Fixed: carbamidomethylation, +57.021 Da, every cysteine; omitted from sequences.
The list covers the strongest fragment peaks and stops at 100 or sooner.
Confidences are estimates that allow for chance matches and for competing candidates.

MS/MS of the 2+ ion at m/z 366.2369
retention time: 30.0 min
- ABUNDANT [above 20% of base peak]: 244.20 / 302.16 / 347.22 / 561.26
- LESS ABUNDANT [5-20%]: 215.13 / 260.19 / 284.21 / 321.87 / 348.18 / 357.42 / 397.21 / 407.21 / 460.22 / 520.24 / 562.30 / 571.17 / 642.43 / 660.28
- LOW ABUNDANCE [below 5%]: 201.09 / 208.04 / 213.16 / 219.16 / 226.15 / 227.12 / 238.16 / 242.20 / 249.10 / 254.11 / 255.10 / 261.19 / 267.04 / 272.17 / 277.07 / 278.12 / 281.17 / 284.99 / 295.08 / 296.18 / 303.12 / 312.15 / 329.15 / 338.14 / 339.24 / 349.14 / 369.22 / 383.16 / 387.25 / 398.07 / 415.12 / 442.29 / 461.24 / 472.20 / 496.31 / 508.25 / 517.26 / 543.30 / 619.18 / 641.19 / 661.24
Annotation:
260.19	y2
347.22	y3
460.22	y4
561.26	y5
660.28	y6
272.17	b3
472.20	b5
242.20	y2-H2O
543.30	y5-H2O
642.43	y6-H2O
254.11	b3-H2O
244.20	a3
461.24	y4 isotope
562.30	y5 isotope
661.24	y6 isotope
Matches:
- AVTISIK: 98%
Modified residues: none
Molecular formula: C33H62N8O10
Theoretical neutral mass: 730.4589 Da
Error: +0.5 ppm
Explained intensity: 60%
Bond coverage: 5 of 6
Residues the ladder does not order: I6-K7

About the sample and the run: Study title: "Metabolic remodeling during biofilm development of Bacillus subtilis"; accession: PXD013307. Biological source: Bacillus subtilis subsp. subtilis NCIB 3610 = ATCC 6051 = DSM 10. Conditions of this sample: strain: NCIB 3610; material: pellicle biofilm cells; time: 32 h. Cleavage enzyme: trypsin. Frag. method: HCD. Expect fragment mass errors of up to 0.5 m/z.